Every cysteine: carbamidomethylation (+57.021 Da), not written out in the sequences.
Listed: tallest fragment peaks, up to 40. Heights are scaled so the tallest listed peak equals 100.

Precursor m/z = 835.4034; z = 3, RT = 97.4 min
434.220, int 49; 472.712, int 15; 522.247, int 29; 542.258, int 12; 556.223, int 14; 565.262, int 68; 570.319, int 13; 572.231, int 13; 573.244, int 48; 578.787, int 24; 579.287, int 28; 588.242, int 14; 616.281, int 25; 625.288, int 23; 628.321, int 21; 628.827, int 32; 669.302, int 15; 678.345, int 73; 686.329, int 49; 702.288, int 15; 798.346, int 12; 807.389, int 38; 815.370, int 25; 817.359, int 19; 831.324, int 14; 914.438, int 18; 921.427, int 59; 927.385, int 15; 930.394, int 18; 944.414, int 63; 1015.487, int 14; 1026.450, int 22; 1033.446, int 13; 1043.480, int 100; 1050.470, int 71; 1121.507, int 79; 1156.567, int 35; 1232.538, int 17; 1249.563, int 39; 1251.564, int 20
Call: INCGQIEEVIVQAENELMCVR, 0.99
Chemical formula: C103H174N30O36S3
Error: +0.6 ppm
Bond coverage: 14 of 20
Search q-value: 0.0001
Order taken from the database: I1-Q5, C19-R21
Fragment matches: 434.220 y3; 556.223 b5-NH3; 565.262 y4; 573.244 b5; 616.281 y10-H2O^2+; 625.288 y10^2+; 669.302 b6-NH3; 678.345 y5; 686.329 b6; 798.346 b7-NH3; 807.389 y6; 815.370 b7; 921.427 y7; 927.385 b8-NH3; 944.414 b8; 1015.487 a9; 1026.450 b9-NH3; 1033.446 y8-NH3; 1043.480 b9; 1050.470 y8; 1121.507 y9; 1156.567 b10; 1232.538 y10-NH3; 1249.563 y10

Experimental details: Species of origin: Adineta vaga. Recorded for this sample: material: whole animal soluble protein extract. The digest was prepared with trypsin. Measured on timsTOF Pro.